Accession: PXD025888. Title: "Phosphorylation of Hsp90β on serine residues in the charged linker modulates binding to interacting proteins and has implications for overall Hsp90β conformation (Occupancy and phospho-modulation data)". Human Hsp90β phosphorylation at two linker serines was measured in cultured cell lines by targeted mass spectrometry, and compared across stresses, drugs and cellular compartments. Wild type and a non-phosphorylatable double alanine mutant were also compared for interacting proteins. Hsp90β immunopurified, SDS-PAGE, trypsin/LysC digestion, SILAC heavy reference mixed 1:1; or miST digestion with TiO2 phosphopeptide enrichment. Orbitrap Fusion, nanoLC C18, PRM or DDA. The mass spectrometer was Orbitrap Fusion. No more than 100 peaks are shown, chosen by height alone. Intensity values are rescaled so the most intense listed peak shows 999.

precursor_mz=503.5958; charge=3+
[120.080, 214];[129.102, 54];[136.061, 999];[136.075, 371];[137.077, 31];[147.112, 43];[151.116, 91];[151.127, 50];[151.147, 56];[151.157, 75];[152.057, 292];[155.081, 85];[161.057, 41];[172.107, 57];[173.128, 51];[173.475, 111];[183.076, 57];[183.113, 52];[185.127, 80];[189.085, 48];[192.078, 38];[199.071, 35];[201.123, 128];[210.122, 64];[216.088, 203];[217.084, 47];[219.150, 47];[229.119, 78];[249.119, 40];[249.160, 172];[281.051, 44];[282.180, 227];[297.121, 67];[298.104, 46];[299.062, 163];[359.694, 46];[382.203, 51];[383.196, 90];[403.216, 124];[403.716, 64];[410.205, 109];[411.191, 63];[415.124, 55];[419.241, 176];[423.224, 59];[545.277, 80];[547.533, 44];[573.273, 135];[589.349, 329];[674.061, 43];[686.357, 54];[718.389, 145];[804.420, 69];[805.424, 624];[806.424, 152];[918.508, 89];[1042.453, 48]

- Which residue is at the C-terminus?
  R = arginine.

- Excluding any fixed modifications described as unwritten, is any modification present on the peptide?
  Yes, list a heavy SILAC label on R13.

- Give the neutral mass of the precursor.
  1507.766 Da, from (m/z − 1.00728) × 3.

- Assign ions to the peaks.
  m/z 185.127: y1
m/z 282.180: y2
m/z 419.241: y3
m/z 210.122: y3++
m/z 589.349: y5
m/z 718.389: y6
m/z 359.694: y6++
m/z 805.424: y7
m/z 403.216: y7++
m/z 918.508: y8
m/z 183.076: b2-NH3
m/z 297.121: b3-H2O
m/z 298.104: b3-NH3
m/z 410.205: b4-H2O
m/z 411.191: b4-NH3
m/z 573.273: b5-H2O
m/z 686.357: b6-H2O
m/z 172.107: a2
m/z 173.128: int(IS-CO)
m/z 183.113: int(IS-H2O)
m/z 189.085: int(SE-CO)
m/z 199.071: int(SE-H2O)
m/z 201.123: int(IS)
m/z 217.084: int(SE)
m/z 229.119: int(DL)
m/z 136.075: Y immonium
m/z 137.077: Y immonium isotope
m/z 403.716: y7++ isotope
m/z 806.424: y7 isotope

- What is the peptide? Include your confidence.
  QADLYISEGLHPR(+10), 99%

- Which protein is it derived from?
  T-complex protein 1 subunit zeta (CCT6A, P40227), residues 105 to 117 (other genes whose proteins hold it: 1).

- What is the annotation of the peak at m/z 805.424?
  m/z 805.424, ion y7, the last 7 residues (SEGLHPR), charge 1+.

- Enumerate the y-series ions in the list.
  y1, y2, y3, y5, y6, y7 and y8.

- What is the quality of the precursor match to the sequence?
  The calculated value is m/z 503.5959, and the resulting error is -0.2 ppm.